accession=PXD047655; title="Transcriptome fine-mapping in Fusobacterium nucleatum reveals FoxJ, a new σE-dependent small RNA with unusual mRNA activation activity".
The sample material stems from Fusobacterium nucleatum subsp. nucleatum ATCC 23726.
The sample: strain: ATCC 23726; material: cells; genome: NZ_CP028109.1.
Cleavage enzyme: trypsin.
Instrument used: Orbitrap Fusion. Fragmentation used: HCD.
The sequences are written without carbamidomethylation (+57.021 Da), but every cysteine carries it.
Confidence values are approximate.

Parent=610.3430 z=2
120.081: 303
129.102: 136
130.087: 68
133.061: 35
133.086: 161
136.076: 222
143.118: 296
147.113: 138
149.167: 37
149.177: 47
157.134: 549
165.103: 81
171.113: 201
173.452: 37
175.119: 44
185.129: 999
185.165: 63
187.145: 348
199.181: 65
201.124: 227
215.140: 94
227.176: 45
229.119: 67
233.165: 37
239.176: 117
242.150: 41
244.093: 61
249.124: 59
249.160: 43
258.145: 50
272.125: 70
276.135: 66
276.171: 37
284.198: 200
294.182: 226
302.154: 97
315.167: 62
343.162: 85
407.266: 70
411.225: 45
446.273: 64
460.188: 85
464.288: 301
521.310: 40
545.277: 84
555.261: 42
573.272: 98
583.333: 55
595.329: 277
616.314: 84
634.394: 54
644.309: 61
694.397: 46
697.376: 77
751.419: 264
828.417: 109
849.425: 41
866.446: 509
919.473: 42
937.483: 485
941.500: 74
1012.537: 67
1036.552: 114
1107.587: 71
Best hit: IAVANGVMGLFK
ID confidence: fairly confident
Elemental formula: C56H94N14O14S | Precursor mass error: -6.6 ppm | Intensity explained: 43% | Bonds covered: 9 of 11 | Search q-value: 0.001 | Protein match: ABC transporter, ATP-binding protein (rbsA, D5RDK3) | Protein's organism: Fusobacterium nucleatum | Observed mass: 1218.671 Da | Residues the ladder does not order: I1-A2, A4-N5
Labelled peaks:
185.13 b2+
157.13 a2+
120.08 Imm-F
464.29 y4+
595.33 y5+
751.42 y7+
294.18 y2+
284.20 b3+
147.11 y1+
129.10 y1-H2O+
302.15 internal MGL
407.27 y3+
130.09 y1-NH3+
694.40 y6+
919.47 y9-NH3+
242.15 internal AVA
276.17 y2-H2O+